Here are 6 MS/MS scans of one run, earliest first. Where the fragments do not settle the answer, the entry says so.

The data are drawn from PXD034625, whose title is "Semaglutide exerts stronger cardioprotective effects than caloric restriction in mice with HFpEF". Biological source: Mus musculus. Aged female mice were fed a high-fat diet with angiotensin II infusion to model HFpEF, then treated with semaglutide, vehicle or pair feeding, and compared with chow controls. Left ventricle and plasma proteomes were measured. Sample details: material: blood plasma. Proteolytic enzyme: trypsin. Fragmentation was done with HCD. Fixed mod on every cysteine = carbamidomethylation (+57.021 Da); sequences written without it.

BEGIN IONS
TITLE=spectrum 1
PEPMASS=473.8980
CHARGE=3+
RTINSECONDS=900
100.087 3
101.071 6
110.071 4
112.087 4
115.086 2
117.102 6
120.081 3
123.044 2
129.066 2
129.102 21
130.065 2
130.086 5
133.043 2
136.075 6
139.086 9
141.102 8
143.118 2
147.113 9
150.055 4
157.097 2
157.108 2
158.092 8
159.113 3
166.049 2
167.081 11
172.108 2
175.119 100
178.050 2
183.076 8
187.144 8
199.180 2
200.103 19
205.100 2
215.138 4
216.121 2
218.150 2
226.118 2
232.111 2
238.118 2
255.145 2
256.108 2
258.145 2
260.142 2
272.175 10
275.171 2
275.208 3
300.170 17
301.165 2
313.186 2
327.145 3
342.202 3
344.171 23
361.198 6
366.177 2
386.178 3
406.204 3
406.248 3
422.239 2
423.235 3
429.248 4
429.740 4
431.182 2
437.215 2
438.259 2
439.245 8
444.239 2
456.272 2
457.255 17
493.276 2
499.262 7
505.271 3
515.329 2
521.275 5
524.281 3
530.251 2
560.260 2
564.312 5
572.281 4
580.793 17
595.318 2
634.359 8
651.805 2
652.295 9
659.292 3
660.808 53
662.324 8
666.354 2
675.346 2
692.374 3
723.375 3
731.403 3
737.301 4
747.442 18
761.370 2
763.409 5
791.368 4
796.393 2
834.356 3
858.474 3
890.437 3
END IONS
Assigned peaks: 175.12 = y1; 386.18 = y3; 499.26 = y4; 662.32 = y5; 791.37 = y6; 890.44 = y7; 580.79 = y9(2+); 660.81 = y10(2+); 530.25 = b4; 157.11 = y1-H2O; 158.09 = y1-NH3; 572.28 = y9-NH3(2+); 651.81 = y10-H2O(2+); 652.30 = y10-NH3(2+); 232.11 = a2; 431.18 = internal CNR; 112.09 = imm. R-NH3; 133.04 = imm. C(cam); 136.08 = imm. Y
Ranked matches:
1. VCNRVEYLNN[-17.0265]R (35%)
2. VCNRVEYLN[-17.0265]NR (35%)
The site of the modification is ambiguous.

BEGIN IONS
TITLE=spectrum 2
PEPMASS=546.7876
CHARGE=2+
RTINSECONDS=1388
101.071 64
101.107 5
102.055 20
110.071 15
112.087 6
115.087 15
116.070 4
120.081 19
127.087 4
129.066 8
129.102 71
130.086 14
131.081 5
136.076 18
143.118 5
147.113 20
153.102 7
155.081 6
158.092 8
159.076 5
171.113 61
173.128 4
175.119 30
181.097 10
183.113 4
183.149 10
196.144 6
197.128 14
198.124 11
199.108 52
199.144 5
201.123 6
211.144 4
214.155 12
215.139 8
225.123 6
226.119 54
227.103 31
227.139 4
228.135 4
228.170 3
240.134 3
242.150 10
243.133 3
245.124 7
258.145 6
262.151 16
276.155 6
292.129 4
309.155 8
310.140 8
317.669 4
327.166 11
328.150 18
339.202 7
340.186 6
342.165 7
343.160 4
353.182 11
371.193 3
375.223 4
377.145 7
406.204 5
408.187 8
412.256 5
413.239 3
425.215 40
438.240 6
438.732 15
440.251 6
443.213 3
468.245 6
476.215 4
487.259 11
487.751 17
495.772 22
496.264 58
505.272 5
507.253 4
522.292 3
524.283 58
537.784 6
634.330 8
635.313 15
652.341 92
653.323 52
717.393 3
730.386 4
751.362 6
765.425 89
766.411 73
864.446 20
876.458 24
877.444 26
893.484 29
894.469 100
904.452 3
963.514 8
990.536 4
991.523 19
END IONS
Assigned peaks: 175.12 = y1; 262.15 = y2; 425.22 = y3; 524.28 = y4; 653.32 = y5; 766.41 = y6; 894.47 = y7; 991.52 = y8; 496.26 = y8(2+); 199.11 = b2; 327.17 = b3; 440.25 = b4; 158.09 = y1-NH3; 245.12 = y2-NH3; 408.19 = y3-NH3; 507.25 = y4-NH3; 635.31 = y5-H2O; 876.46 = y7-H2O; 877.44 = y7-NH3; 438.73 = y7-H2O(2+); 487.26 = y8-H2O(2+); 487.75 = y8-NH3(2+); 181.10 = b2-H2O; 309.16 = b3-H2O; 310.14 = b3-NH3; 171.11 = a2; 412.26 = a4; 537.78 = precursor-H2O(2+); 198.12 = internal PQ-CO; 214.16 = internal QI-CO; 215.14 = internal IQ[+0.9840]-CO; 226.12 = internal PQ; 242.15 = internal QI; 243.13 = internal IQ[+0.9840]; 339.20 = internal PQI; 371.19 = internal QIQ[+0.9840]; 468.25 = internal PQIQ[+0.9840]; 101.07 = imm. Q; 112.09 = imm. R-NH3; 136.08 = imm. Y
Ranked matches:
1. TPQIQ[+0.9840]VYSR (55%)
2. TPQ[+0.9840]IQVYSR (40%)
The site of the modification is ambiguous.

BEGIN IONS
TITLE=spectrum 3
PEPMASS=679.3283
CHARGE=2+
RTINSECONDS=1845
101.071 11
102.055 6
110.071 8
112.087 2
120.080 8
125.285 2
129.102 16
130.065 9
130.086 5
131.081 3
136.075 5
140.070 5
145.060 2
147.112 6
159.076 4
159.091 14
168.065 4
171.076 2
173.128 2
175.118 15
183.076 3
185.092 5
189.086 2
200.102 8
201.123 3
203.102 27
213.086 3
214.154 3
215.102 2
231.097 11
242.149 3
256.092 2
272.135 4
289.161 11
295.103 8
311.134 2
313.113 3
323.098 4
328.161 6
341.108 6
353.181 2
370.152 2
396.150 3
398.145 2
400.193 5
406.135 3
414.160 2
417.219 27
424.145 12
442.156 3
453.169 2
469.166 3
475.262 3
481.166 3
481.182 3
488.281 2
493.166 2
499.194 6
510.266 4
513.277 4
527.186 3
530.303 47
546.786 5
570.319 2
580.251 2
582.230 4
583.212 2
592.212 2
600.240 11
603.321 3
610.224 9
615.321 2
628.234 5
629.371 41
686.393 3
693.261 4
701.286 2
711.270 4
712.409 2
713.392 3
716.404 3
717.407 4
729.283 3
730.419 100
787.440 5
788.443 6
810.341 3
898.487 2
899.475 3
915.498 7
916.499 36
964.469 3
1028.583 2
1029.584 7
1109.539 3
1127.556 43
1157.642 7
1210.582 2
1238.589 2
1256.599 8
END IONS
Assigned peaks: 175.12 = y1; 289.16 = y2; 417.22 = y3; 530.30 = y4; 629.37 = y5; 730.42 = y6; 916.50 = y7; 1127.56 = y10; 1256.60 = y11; 231.10 = b2; 442.16 = b5; 628.23 = b6; 729.28 = b7; 272.14 = y2-NH3; 400.19 = y3-NH3; 513.28 = y4-NH3; 712.41 = y6-H2O; 713.39 = y6-NH3; 898.49 = y7-H2O; 899.48 = y7-NH3; 1109.54 = y10-H2O; 1238.59 = y11-H2O; 213.09 = b2-H2O; 424.15 = b5-H2O; 610.22 = b6-H2O; 711.27 = b7-H2O; 810.34 = b8-H2O; 203.10 = a2; 414.16 = a5; 600.24 = a6; 701.29 = a7; 173.13 = internal TV-CO; 201.12 = internal TV; 214.15 = internal IQ-CO; 242.15 = internal IQ; 341.11 = internal EN[-17.0265]GG; 398.15 = internal N[-17.0265]GGW; 101.07 = imm. Q; 102.06 = imm. E; 112.09 = imm. R-NH3; 159.09 = imm. W
Ranked matches:
1. TEN[-17.0265]GGWTVIQNR (70%)

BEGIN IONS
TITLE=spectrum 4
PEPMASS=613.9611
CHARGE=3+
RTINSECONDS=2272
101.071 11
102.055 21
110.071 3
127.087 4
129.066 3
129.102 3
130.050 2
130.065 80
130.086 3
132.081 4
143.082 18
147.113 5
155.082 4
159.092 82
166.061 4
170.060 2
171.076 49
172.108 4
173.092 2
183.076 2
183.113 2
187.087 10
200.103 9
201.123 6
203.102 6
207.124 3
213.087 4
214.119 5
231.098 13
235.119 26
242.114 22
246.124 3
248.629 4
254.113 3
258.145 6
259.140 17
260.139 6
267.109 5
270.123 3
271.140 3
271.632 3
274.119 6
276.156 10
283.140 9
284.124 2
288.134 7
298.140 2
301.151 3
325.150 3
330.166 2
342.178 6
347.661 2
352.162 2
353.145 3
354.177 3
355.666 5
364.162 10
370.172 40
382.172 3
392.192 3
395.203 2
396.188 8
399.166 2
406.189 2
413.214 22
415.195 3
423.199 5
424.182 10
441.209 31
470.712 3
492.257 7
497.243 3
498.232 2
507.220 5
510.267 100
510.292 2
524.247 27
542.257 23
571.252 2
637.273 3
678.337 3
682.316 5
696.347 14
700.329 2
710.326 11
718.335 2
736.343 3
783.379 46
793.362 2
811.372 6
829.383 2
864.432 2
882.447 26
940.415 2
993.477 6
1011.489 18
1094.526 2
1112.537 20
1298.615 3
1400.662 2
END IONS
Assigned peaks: 147.11 = y1; 276.16 = y2; 413.21 = y3; 510.27 = y4; 696.35 = y5; 783.38 = y6; 392.19 = y6(2+); 882.45 = y7; 1011.49 = y8; 1112.54 = y9; 1298.62 = y10; 700.33 = y11(2+); 171.08 = b2; 242.11 = b3; 370.17 = b4; 441.21 = b5; 542.26 = b6; 829.38 = b8; 129.10 = y1-H2O; 130.09 = y1-NH3; 258.15 = y2-H2O; 395.20 = y3-H2O; 396.19 = y3-NH3; 492.26 = y4-H2O; 678.34 = y5-H2O; 864.43 = y7-H2O; 993.48 = y8-H2O; 497.24 = y8-H2O(2+); 1094.53 = y9-H2O; 352.16 = b4-H2O; 353.15 = b4-NH3; 423.20 = b5-H2O; 424.18 = b5-NH3; 524.25 = b6-H2O; 710.33 = b7-H2O; 811.37 = b8-H2O; 940.42 = b9-H2O; 143.08 = a2; 214.12 = a3; 342.18 = a4; 129.07 = internal GA; 155.08 = internal AT-H2O; 172.11 = internal AQ-CO; 173.09 = internal AT; 200.10 = internal AQ; 203.10 = internal TE-CO; 207.12 = internal PH-CO; 213.09 = internal TE-H2O; 231.10 = internal TE; 235.12 = internal PH; 246.12 = internal SW-CO; 260.14 = internal TW-CO; 267.11 = internal HE; 270.12 = internal TW-H2O; 271.14 = internal AQA; 274.12 = internal SW; 283.14 = internal QAT-H2O; 288.13 = internal TW; 301.15 = internal QAT; 330.17 = internal TEV; 364.16 = internal PHE; 101.07 = imm. Q; 102.06 = imm. E; 110.07 = imm. H; 159.09 = imm. W
Ranked matches:
1. [+26.0157]-SGAQATWTEVSWPHEK (85%)
Cleavages seen: 14 of 15
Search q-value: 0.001

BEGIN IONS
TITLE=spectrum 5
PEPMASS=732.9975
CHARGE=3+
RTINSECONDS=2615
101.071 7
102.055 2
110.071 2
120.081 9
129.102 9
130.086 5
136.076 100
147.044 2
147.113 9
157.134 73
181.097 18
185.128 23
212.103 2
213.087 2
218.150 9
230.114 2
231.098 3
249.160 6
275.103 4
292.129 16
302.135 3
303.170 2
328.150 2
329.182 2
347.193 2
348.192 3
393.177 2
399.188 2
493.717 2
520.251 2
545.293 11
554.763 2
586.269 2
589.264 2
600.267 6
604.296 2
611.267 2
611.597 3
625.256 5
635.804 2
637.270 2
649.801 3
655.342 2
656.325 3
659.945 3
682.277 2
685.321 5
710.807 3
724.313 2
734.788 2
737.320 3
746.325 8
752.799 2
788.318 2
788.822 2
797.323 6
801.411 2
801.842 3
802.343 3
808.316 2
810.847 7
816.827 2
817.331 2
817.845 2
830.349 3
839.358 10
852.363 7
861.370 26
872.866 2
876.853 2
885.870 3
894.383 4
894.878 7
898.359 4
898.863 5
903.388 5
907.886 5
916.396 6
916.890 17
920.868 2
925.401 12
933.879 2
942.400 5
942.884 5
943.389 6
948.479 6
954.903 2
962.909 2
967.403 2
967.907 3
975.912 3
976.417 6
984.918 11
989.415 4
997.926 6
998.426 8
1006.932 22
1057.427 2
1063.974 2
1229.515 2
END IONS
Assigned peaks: 147.11 = y1; 218.15 = y2; 347.19 = y3; 545.29 = y5; 801.41 = y7; 948.48 = y8; 637.27 = y11(2+); 710.81 = y12(2+); 746.33 = y13(2+); 810.85 = y14(2+); 861.37 = y15(2+); 925.40 = y16(2+); 1006.93 = y17(2+); 185.13 = b2; 348.19 = b3; 129.10 = y1-H2O; 130.09 = y1-NH3; 329.18 = y3-H2O; 655.34 = y6-H2O; 656.33 = y6-NH3; 737.32 = y13-H2O(2+); 801.84 = y14-H2O(2+); 852.36 = y15-H2O(2+); 916.40 = y16-H2O(2+); 916.89 = y16-NH3(2+); 997.93 = y17-H2O(2+); 998.43 = y17-NH3(2+); 157.13 = a2; 212.10 = internal QT-H2O; 213.09 = internal TE-H2O; 230.11 = internal QT; 231.10 = internal TE; 292.13 = internal YQ; 302.14 = internal TEA; 328.15 = internal PTE; 393.18 = internal YQT; 399.19 = internal PTEA; 101.07 = imm. Q; 102.06 = imm. E; 120.08 = imm. F; 136.08 = imm. Y; 802.34 = y14-H2O(2+) iso1
Ranked matches:
1. ALYQTEAFTADFQQPTEAK plus a calcium ion in place of two protons (+37.947 Da), site not determined (90%)

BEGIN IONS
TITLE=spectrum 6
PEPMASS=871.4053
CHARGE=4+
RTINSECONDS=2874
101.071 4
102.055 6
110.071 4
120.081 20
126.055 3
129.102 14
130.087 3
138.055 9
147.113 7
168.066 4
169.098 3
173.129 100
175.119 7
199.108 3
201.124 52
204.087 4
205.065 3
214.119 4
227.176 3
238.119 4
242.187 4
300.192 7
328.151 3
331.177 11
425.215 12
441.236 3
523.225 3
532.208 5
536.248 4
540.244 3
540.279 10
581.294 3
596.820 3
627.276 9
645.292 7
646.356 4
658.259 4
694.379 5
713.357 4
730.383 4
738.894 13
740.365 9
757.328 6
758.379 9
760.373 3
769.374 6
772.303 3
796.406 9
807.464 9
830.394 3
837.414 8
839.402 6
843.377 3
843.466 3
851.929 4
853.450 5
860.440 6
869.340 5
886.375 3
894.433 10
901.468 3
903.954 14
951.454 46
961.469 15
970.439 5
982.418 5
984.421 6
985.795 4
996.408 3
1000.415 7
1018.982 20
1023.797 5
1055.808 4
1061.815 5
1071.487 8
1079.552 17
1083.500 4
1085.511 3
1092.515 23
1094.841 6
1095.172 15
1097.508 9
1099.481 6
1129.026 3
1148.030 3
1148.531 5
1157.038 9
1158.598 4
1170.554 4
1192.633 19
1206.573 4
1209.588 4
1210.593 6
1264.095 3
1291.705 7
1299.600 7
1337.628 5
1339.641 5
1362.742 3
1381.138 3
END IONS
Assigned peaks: 175.12 = y1; 425.22 = y3; 540.24 = y4; 627.28 = y5; 740.37 = y6; 837.41 = y7; 894.43 = y8; 951.45 = y9; 1079.55 = y10; 540.28 = y10(2+); 1192.63 = y11; 596.82 = y11(2+); 1291.71 = y12; 646.36 = y12(2+); 1362.74 = y13; 738.89 = y14(2+); 796.41 = y15(2+); 860.44 = y16(2+); 903.95 = y17(2+); 961.47 = y18(2+); 1018.98 = y19(2+); 1092.52 = y20(2+); 1157.04 = y21(2+); 1206.57 = y22(2+); 1264.10 = y23(2+); 1337.63 = y24(2+); 1381.14 = y25(2+); 985.80 = y27(3+); 1023.80 = y28(3+); 1061.82 = y29(3+); 1094.84 = y30(3+); 201.12 = b2; 300.19 = b3; 1071.49 = b10; 536.25 = b10(2+); 1170.55 = b11; 1299.60 = b12; 730.38 = y14-NH3(2+); 851.93 = y16-NH3(2+); 1148.03 = y21-H2O(2+); 1148.53 = y21-NH3(2+); 173.13 = a2; 214.12 = internal VN; 242.19 = internal LK; 101.07 = imm. Q; 102.06 = imm. E; 110.07 = imm. H; 120.08 = imm. F; 1095.17 = y30(3+) iso1
Ranked matches:
1. SIVNNGHSFN[+0.9840]VEFDDSQDNAVLKGGPLSDSYR (70%)
2. SIVNN[+0.9840]GHSFNVEFDDSQDNAVLKGGPLSDSYR (25%)
The site of the modification is ambiguous.